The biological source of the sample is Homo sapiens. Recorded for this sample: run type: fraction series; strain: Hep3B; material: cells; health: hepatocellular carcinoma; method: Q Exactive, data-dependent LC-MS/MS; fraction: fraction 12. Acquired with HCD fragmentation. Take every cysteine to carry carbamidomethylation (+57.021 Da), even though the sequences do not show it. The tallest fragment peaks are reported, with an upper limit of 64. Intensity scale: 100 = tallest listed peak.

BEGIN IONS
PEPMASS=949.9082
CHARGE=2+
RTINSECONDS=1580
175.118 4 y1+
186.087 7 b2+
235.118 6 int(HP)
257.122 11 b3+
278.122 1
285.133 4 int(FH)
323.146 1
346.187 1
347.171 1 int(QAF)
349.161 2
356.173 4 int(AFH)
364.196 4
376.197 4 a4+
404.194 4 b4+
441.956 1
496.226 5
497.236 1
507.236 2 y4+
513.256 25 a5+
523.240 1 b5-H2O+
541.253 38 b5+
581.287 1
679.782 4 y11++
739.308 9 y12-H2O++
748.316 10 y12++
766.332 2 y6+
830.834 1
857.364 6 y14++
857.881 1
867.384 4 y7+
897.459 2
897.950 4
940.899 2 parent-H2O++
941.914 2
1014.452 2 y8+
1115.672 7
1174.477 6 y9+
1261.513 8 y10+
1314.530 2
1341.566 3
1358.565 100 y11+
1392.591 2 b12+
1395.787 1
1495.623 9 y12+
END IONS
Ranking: {"GQAFHPSCFTCVTCAR": "confident"}
Mods: only the fixed ones
Formula: C79H119N25O24S3
Calculated mass: 1897.8022 Da
Precursor error: -0.2 ppm
Share of listed intensity explained: 87%
Protein: Filamin-binding LIM protein 1 (FBLIM1, Q8WUP2)
Residues: 259-274
Neutral mass: 1897.802 Da
Residues the ladder does not order: G1-Q2, C11-V12, T13-A15